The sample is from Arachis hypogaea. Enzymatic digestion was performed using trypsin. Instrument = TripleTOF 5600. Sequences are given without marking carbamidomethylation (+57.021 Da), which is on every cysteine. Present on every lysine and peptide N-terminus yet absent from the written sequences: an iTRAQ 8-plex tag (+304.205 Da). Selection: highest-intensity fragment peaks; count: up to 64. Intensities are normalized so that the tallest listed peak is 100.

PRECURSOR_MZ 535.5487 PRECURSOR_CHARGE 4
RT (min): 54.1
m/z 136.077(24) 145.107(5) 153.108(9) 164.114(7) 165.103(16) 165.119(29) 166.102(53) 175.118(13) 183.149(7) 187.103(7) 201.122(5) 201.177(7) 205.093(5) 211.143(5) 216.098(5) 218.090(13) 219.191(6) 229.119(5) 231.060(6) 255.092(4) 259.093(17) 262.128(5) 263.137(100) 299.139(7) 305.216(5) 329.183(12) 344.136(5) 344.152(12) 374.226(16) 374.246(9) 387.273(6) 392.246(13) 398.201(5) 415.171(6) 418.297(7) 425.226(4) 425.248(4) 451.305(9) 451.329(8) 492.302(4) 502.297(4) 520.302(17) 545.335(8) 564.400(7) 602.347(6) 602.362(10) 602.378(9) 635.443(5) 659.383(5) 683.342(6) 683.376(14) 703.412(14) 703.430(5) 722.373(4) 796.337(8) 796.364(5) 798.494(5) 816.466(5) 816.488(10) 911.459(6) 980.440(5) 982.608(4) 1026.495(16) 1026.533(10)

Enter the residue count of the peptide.
17 residues in total.

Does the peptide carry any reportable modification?
The answer is no.

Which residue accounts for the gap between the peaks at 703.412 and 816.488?
The observed gap, 113.076, agrees with the residue mass of leucine or isoleucine (L/I), 113.084.

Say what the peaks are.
{"175.118": "y1 +R", "387.273": "y3 +VI", "545.335": "y5 +GT", "602.362": "y6 +G", "703.412": "y7 +T", "816.488": "y8 +L", "392.246": "b1 +S", "520.302": "b2 +Q", "683.376": "b3 +Y", "911.459": "b5 +LD", "1026.495": "b6 +D", "798.494": "y8-H2O", "982.608": "y10-H2O", "502.297": "b2-H2O", "492.302": "a2", "216.098": "int(TGG)", "329.183": "int(LTGG)", "136.077": "Y immonium", "305.216": "cleaved tag"}

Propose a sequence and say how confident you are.
SQYLDDIAILTGGTVIR - 0.99

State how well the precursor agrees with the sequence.
Error in ppm: -10.9 (calculated m/z 535.5545).

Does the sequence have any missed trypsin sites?
There are none.